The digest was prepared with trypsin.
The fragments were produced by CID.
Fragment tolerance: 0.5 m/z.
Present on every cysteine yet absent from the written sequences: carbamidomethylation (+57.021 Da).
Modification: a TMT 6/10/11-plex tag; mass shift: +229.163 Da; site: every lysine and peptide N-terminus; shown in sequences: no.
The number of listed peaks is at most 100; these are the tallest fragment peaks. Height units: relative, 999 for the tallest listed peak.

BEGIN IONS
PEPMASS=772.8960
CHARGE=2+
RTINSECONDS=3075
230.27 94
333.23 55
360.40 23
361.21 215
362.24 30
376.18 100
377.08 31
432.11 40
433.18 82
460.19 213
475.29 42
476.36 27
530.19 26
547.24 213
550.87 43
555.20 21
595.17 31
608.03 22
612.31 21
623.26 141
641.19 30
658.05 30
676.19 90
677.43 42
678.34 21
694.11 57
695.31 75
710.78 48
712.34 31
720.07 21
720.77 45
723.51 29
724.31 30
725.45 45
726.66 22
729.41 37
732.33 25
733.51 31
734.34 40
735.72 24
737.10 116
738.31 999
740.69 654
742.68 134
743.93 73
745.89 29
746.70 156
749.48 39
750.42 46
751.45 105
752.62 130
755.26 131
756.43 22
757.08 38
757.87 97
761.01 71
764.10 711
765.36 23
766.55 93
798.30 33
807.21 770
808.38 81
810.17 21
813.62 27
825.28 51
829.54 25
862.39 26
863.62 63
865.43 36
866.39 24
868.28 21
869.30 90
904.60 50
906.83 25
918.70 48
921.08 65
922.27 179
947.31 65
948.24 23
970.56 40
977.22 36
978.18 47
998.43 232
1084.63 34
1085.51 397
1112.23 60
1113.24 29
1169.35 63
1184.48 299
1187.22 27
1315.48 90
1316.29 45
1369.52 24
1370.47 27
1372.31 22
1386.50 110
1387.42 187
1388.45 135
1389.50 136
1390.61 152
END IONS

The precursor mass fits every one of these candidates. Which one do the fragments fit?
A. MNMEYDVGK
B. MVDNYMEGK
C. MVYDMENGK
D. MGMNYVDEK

Candidate C: MVYDMENGK. Matches (b and y ions) = 9 for A, 9 for B, 16 for C and 5 for D.

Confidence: 99%
Identified fragments:
y1 +K 376.18
y2 +G 433.18
y3 +N 547.24
y4 +E 676.19
y5 +M 807.21
y6 +D 922.27
y7 +Y 1085.51
y8 +V 1184.48
b1 +M 361.21
b2 +V 460.19
b3 +Y 623.26
b4 +D 738.31
b5 +M 869.30
b6 +E 998.43
b8 +NG 1169.35
y3-NH3 530.19
a2 432.11
a3 595.17
p-H2O 2+ 764.10
b1 iso1 362.24
y1 iso1 377.08
y5 iso1 808.38